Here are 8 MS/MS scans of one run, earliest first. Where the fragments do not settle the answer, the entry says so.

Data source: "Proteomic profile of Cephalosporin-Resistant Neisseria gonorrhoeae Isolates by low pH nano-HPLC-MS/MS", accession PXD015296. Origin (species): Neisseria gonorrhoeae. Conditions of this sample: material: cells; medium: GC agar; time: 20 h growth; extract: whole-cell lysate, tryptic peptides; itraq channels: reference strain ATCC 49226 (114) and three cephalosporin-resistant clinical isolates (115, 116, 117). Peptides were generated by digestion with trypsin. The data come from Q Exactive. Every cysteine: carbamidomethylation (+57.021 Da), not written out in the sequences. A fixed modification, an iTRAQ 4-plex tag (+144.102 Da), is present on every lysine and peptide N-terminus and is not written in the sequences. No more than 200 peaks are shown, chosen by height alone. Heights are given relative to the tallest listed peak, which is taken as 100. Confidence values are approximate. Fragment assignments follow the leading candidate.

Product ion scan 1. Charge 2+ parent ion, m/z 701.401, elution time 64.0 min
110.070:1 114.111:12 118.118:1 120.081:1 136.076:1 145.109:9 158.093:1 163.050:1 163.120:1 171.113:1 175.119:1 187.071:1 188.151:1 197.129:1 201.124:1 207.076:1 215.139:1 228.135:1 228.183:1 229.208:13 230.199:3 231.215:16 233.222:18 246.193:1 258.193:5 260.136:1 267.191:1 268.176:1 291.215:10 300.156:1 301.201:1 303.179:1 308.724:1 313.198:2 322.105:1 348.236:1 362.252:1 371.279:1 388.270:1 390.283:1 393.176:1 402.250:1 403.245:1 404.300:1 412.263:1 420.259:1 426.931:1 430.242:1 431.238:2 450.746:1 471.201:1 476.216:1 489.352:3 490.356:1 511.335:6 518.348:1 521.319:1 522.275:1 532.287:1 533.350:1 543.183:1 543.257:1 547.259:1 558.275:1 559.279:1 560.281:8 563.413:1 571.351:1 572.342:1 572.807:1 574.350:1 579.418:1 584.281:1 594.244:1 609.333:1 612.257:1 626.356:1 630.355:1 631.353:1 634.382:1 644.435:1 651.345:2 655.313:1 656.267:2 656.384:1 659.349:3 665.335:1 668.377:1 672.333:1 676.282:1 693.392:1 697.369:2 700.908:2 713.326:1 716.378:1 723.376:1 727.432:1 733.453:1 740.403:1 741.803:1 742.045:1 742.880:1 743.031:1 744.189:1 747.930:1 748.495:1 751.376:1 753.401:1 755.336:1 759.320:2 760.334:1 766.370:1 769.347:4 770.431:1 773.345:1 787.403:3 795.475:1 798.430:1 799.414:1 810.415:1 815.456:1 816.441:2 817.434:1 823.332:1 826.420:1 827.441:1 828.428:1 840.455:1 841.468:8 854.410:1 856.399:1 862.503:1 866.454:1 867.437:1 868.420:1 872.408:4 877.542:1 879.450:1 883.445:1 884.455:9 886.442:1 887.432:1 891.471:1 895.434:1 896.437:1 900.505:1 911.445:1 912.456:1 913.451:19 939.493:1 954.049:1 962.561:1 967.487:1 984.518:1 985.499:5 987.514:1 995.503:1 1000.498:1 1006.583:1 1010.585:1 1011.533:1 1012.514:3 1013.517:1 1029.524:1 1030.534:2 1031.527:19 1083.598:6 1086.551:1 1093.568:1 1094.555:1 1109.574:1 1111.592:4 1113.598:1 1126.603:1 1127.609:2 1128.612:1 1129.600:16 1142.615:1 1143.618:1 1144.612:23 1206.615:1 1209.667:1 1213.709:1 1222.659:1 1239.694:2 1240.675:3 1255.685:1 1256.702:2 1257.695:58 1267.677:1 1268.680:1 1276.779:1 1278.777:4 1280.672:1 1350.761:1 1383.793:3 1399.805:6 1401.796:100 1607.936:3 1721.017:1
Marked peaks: 291.215 y1 +K; 390.283 y2 +V; 489.352 y3 +V; 626.356 y4 +D[Cation:Na]; 740.403 y5 +N; 827.441 y6 +S; 884.455 y7 +G; 1031.527 y8 +F; 1144.612 y9 +L; 572.807 y9++; 258.193 b1 +L; 371.279 b2 +L; 518.348 b3 +F; 913.451 b7; 1012.514 b8 +V; 1111.592 b9 +V; 609.333 y4-NH3; 723.376 y5-NH3; 810.415 y6-NH3; 866.454 y7-H2O; 867.437 y7-NH3; 1126.603 y9-H2O; 895.434 b7-H2O; 995.503 b8-NH3; 1093.568 b9-H2O; 1094.555 b9-NH3; 230.199 a1; 1083.598 a9; 1401.796 parent; 120.081 imm(F); 145.109 whole tag; 114.111 reporter ion; 490.356 y3 iso1; 896.437 b7-H2O iso1; 1013.517 b8 iso1
Peptide call: LLFGSNDVVK + a sodium ion in place of a proton (+21.982 Da) (site open) (prob. 90%)

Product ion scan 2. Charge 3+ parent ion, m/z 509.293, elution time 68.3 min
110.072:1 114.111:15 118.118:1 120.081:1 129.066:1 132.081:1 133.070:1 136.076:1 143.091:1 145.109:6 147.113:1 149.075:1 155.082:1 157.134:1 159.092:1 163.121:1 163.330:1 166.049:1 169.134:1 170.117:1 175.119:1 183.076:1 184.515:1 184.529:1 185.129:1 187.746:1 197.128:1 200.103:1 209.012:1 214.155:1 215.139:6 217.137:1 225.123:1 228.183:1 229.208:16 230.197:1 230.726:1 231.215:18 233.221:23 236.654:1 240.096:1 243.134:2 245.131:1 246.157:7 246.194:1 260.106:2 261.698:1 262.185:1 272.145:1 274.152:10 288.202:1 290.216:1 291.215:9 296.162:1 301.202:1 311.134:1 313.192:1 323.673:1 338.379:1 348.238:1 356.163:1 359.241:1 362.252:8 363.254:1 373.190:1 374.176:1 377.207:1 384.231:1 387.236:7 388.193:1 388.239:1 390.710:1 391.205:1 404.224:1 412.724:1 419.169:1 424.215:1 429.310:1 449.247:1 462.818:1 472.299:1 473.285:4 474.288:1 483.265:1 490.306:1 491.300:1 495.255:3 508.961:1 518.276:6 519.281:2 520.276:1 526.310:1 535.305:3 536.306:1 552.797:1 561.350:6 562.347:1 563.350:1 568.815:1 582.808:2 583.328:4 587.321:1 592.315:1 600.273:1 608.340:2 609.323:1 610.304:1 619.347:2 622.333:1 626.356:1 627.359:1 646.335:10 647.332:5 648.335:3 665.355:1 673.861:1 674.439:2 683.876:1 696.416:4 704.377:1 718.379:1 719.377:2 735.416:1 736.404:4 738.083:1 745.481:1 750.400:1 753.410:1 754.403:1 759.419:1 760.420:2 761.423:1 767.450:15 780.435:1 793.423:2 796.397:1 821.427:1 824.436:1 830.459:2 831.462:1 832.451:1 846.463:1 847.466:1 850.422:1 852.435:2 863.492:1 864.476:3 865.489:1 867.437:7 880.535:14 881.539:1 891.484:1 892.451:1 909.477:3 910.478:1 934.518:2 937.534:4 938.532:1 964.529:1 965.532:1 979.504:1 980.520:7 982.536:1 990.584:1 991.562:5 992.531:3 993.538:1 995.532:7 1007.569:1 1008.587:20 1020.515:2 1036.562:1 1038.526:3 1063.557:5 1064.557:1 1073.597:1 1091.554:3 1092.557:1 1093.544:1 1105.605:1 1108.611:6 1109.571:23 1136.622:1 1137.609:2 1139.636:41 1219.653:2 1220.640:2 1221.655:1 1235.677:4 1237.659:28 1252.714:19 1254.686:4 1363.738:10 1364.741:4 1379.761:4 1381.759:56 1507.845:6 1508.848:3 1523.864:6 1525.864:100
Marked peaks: none made
Peptide call: not identified

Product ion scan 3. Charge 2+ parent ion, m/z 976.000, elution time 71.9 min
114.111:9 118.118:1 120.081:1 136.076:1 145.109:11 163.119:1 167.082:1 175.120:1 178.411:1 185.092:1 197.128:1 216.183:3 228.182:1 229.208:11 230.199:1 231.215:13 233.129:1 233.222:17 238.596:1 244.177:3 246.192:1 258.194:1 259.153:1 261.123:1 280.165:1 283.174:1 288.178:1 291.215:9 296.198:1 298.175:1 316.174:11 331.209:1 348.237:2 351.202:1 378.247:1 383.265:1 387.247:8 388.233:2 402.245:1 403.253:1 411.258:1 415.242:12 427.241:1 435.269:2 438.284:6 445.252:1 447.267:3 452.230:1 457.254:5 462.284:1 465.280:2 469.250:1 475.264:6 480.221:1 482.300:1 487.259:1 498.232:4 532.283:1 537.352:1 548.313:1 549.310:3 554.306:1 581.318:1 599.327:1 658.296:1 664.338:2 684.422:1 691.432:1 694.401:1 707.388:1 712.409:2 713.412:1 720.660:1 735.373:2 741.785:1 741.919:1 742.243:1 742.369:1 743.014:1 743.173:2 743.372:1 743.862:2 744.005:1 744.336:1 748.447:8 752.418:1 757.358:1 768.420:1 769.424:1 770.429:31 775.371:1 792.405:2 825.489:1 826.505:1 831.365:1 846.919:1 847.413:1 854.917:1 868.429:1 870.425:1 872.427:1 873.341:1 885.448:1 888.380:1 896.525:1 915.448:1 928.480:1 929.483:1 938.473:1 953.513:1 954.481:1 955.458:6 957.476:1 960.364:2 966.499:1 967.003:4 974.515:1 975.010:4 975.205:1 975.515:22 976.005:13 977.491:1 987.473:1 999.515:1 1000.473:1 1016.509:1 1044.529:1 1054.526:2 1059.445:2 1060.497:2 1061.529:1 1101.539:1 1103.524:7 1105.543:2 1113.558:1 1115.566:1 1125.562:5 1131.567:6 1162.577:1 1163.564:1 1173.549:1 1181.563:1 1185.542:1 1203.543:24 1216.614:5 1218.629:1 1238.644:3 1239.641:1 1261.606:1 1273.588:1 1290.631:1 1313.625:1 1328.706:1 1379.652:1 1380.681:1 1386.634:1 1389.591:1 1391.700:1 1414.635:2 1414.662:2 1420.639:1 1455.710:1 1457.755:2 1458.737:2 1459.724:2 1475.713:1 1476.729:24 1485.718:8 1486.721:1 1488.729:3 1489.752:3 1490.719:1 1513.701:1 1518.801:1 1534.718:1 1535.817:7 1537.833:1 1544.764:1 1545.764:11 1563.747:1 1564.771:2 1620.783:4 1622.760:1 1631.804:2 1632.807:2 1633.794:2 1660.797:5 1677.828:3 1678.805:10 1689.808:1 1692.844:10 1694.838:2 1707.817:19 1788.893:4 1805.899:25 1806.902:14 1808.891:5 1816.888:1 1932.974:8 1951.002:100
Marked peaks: 291.215 y1 +K; 438.284 y2 +F; 537.352 y3 +V; 691.432 y5 +PG; 748.447 y6 +G; 885.448 y7 +D[Cation:Na]; 1016.509 y8 +M; 1103.524 y9 +S; 1216.614 y10 +I; 1476.729 y12 +PY; 1563.747 y13 +S; 1620.783 y14 +G; 1707.817 y15 +S; 244.177 b1 +V; 331.209 b2 +S; 388.233 b3 +G; 475.264 b4 +S; 735.373 b6 +PY; 1203.543 b10; 1414.635 b13 +GPG; 1513.701 b14 +V; 1660.797 b15 +F; 868.429 y7-NH3; 1458.737 y12-H2O; 1545.764 y13-H2O; 1689.808 y15-H2O; 457.254 b4-H2O; 554.306 b5-H2O; 1185.542 b10-H2O; 216.183 a1; 447.267 a4; 707.388 a6; 1485.718 a14; 967.003 parent-H2O++; 120.081 imm(F); 136.076 imm(Y); 145.109 whole tag; 114.111 reporter ion; 1486.721 a14 iso1
Peptide call: VSGSPYISMDGPGVFK + a sodium ion in place of a proton (+21.982 Da) (site open) (prob. 90%)

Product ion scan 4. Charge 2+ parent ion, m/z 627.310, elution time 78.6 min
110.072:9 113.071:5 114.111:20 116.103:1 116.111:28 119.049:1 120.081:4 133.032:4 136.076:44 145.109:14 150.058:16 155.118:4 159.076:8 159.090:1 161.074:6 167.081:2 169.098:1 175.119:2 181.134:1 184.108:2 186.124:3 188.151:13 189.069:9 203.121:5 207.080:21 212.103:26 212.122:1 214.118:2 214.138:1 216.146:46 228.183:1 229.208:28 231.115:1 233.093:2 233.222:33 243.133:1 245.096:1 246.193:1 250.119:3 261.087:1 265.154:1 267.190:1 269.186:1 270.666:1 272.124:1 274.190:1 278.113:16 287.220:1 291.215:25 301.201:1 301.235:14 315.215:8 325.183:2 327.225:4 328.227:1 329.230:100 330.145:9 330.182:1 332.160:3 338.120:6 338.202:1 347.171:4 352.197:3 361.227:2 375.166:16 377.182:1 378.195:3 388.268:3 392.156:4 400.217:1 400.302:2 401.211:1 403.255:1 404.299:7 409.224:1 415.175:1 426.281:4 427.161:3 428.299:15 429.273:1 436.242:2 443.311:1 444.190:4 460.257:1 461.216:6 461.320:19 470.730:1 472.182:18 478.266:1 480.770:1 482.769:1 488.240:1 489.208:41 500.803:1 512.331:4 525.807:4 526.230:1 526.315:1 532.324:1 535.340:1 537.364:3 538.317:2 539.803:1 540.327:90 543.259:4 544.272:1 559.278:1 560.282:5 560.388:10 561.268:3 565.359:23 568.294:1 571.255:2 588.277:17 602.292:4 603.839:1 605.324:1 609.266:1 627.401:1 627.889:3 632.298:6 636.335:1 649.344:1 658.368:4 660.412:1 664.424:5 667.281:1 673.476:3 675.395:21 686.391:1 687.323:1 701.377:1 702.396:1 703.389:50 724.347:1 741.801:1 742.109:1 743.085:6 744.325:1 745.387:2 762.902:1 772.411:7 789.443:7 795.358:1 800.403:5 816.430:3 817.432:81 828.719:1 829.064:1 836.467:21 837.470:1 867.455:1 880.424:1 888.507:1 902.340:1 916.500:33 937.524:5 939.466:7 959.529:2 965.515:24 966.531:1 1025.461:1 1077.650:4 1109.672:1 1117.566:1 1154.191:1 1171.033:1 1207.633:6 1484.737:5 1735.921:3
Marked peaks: 150.058 y1 +M; 207.080 y2 +G; 338.120 y3 +M; 216.146 b1 +A; 329.230 b2 +I; 426.281 b3 +P; 540.327 b4 +N; 703.389 b5 +Y; 817.432 b6 +N; 916.500 b7 +V; 189.069 y2-H2O; 800.403 b6-NH3; 188.151 a1; 301.235 a2; 512.331 a4; 675.395 a5; 789.443 a6; 888.507 a7; 184.108 PN-CO internal; 186.124 NV-CO internal; 203.121 VM-CO internal; 212.103 PN internal; 214.118 NV internal; 231.115 VM internal; 250.119 NY-CO internal; 278.113 NY internal; 375.166 PNY internal; 377.182 YNV internal; 392.156 NYN internal; 489.208 PNYN internal; 588.277 PNYNV internal; 136.076 imm(Y); 145.109 whole tag; 114.111 reporter ion; 116.103 reporter ion; 116.111 reporter ion
Peptide call: AIPNYNVMGM (prob. 99%)

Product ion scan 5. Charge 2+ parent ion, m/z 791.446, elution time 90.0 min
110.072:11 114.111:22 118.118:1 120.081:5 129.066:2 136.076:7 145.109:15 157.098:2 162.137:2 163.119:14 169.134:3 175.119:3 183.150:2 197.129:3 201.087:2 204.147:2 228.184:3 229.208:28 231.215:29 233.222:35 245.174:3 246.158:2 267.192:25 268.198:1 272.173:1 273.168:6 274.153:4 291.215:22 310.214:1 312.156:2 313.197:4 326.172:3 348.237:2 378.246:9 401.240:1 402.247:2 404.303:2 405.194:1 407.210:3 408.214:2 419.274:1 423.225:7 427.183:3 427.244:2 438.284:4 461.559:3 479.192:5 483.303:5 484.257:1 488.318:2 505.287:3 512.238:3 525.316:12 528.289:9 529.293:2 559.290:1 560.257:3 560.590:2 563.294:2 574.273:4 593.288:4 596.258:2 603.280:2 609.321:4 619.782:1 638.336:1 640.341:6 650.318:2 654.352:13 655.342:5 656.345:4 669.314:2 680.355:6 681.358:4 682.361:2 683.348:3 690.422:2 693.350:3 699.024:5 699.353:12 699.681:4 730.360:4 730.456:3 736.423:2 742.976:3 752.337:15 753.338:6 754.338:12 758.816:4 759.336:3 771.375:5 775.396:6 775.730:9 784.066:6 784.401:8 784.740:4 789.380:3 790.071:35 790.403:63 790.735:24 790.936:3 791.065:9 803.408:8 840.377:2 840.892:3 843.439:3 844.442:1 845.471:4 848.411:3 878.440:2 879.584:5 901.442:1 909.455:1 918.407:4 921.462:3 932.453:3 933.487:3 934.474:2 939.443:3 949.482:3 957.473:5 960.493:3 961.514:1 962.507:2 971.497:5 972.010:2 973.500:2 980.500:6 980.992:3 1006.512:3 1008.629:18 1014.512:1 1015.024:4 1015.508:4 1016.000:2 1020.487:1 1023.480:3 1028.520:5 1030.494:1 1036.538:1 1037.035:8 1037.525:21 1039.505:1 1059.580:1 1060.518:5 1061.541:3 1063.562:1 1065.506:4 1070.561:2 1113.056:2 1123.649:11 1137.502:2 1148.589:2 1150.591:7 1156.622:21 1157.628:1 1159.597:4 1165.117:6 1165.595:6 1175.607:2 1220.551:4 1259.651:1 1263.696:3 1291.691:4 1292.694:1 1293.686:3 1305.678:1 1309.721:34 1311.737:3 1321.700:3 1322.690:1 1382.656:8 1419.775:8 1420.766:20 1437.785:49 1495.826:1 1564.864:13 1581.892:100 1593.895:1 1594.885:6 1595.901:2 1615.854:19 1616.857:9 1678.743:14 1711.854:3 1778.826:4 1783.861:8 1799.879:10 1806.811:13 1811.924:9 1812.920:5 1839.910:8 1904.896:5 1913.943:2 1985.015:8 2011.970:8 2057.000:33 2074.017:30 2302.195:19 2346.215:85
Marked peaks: none made
Peptide call: unidentified

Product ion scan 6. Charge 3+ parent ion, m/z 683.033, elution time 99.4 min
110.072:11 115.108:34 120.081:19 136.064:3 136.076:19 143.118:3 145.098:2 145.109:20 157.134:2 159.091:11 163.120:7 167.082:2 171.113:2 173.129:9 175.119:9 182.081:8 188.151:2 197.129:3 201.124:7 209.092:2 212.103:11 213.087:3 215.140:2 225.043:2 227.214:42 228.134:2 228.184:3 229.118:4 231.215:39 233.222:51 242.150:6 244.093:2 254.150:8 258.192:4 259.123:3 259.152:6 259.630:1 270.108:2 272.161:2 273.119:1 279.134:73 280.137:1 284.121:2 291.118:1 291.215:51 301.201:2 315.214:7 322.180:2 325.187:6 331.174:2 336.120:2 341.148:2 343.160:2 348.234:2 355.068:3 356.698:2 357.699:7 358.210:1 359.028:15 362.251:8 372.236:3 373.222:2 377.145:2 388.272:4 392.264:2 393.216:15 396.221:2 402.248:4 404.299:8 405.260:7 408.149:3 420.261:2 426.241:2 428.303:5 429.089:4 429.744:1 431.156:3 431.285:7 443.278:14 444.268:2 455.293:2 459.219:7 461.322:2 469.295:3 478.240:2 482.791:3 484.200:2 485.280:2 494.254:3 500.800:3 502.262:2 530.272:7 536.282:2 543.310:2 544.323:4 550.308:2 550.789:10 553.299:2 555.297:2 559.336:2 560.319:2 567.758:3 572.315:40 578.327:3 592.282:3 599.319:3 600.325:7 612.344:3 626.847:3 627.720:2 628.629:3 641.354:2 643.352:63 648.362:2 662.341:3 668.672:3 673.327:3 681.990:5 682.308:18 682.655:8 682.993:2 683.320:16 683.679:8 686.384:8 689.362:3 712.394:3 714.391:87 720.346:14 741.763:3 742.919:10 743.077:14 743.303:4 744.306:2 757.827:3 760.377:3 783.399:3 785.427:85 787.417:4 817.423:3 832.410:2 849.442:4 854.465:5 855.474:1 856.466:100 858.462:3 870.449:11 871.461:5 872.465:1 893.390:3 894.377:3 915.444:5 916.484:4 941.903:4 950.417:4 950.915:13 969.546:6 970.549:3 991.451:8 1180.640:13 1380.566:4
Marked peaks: 182.081 y1 +Y; 279.134 y2 +P; 849.442 y8; 258.192 b1 +L; 372.236 b2 +N; 443.278 b3 +A; 572.315 b4 +E; 643.352 b5 +A; 714.391 b6 +A; 785.427 b7 +A; 856.466 b8 +A; 969.546 b9 +L; 1180.640 b11-H2O; 544.323 a4; 143.118 GI-CO internal; 171.113 GI internal; 173.129 TV-CO internal; 197.129 IT-H2O internal; 201.124 TV internal; 215.140 IT internal; 229.118 VE internal; 242.150 LQ internal; 254.150 GIT-H2O internal; 272.161 GIT internal; 343.160 AEAA internal; 136.076 imm(Y); 145.109 whole tag; 115.108 reporter ion; 280.137 y2 iso1; 970.549 b9 iso1
Peptide call: LNAEAAAALQTAGITVEPY (prob. 99%)

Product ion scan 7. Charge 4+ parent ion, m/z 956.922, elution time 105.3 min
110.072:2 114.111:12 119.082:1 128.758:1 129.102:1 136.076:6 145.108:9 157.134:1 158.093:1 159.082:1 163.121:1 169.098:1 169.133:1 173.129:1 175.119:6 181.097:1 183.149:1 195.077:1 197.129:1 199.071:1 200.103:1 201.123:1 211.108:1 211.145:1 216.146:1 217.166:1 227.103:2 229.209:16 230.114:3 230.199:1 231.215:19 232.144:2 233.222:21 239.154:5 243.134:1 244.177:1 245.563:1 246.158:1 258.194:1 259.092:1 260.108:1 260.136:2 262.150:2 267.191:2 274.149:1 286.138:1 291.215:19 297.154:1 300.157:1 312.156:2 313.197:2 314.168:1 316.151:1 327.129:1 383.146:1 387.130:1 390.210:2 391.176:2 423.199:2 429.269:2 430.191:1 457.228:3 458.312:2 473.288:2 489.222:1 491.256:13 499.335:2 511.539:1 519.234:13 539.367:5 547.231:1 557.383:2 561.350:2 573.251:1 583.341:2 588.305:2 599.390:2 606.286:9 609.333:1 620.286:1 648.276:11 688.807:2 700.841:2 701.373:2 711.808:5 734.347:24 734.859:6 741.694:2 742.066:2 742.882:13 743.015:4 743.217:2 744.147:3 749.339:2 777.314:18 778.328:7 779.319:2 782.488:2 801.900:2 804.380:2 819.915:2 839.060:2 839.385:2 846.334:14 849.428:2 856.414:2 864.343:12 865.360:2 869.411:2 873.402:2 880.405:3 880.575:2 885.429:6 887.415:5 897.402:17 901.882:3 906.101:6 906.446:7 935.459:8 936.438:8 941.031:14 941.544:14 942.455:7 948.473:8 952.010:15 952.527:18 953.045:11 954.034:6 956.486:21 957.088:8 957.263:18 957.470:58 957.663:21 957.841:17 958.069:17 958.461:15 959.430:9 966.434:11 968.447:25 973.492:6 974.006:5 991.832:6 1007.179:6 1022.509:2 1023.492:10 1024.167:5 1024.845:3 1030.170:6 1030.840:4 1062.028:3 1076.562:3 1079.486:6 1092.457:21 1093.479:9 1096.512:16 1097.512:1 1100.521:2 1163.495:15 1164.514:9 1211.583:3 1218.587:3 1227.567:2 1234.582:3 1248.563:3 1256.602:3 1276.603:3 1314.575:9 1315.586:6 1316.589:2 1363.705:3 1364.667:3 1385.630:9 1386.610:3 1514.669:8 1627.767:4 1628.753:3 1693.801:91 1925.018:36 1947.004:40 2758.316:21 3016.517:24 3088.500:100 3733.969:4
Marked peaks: 175.119 y1 +R; 262.150 y2 +S; 390.210 y3 +Q; 491.256 y4 +T; 606.286 y5 +D; 734.347 y6 +Q; 897.402 y7 +Y; 968.447 y8 +A; 1096.512 y9 +Q; 1314.575 y11 +SM; 1385.630 y12 +A; 1514.669 y13 +E; 1627.767 y14 +I; 260.136 b1 +D; 391.176 b2 +M; 519.234 b3 +Q; 648.276 b4 +E; 777.314 b5 +E; 864.343 b6 +S; 1092.457 b8 +LD; 1163.495 b9 +A; 1276.603 b10 +I; 158.093 y1-NH3; 1079.486 y9-NH3; 846.334 b6-H2O; 959.430 b7-H2O; 232.144 a1; 620.286 a4; 286.138 IDG internal; 300.157 LDA internal; 316.151 SLD internal; 430.191 TQAE internal; 136.076 imm(Y); 145.108 whole tag; 114.111 reporter ion; 1097.512 y9 iso1; 1315.586 y11 iso1; 1316.589 y11 iso2
Peptide call: DMQEESLDAIDGMGMTQAEIEASMQAYQDTQSR with an M+1 precursor (prob. 98%)

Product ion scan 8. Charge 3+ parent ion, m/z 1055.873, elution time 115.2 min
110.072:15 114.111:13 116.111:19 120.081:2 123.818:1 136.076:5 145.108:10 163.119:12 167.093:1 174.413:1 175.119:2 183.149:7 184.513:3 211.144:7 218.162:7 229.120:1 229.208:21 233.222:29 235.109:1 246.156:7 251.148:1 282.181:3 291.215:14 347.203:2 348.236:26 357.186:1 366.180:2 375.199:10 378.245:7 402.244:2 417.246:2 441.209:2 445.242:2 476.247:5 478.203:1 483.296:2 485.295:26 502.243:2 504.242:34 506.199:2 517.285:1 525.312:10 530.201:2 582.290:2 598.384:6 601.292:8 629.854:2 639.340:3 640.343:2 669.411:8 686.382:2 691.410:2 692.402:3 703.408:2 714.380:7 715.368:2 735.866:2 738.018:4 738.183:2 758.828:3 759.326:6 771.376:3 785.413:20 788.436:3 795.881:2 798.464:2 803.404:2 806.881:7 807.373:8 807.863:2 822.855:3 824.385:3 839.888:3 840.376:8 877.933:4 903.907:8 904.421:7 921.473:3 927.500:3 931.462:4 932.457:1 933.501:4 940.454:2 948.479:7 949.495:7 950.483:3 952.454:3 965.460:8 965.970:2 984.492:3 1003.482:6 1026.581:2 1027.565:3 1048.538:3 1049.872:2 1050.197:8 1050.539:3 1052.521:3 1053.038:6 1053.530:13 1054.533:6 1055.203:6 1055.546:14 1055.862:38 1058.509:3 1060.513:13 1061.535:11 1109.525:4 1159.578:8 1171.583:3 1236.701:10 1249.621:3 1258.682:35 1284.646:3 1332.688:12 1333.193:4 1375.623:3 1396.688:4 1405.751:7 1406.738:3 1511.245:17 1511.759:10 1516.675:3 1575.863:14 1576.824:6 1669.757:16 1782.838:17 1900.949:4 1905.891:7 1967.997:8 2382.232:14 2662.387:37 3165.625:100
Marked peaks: 291.215 y1 +K; 348.236 y2 +G; 485.295 y3 +H; 598.384 y4 +L; 669.411 y5 +A; 798.464 y6 +E; 949.495 y7 +E[Cation:Na]; 1048.538 y8 +V; 1258.682 y10 +PL; 629.854 y10++; 1405.751 y11 +F; 1575.863 y13 +GI; 788.436 y13++; 1967.997 y17; 984.492 y17++; 1053.038 y18++ +H; 2662.387 y23; 246.156 b1 +T; 375.199 b2 +E; 504.242 b3 +E; 601.292 b4 +P; 714.380 b5 +I; 785.413 b6 +A; 948.479 b7 +Y; 795.881 b13++; 824.385 b14++ +G; 1284.646 b22++; 931.462 y7-H2O; 357.186 b2-H2O; 218.162 a1; 347.203 a2; 476.247 a3; 686.382 a5; 1049.872 parent-H2O+++; 1050.197 parent-NH3+++; 3165.625 parent; 183.149 PI-CO internal; 211.144 PI internal; 235.109 AY internal; 251.148 LH internal; 282.181 PIA internal; 445.242 PIAY internal; 110.072 imm(H); 120.081 imm(F); 136.076 imm(Y); 145.108 whole tag; 114.111 reporter ion; 116.111 reporter ion; 1050.539 parent-NH3+++ iso1
Peptide call: TEEPIAYLHGGYDGIFPLVEEALHGK + a sodium ion in place of a proton (+21.982 Da) (site open) (prob. 90%)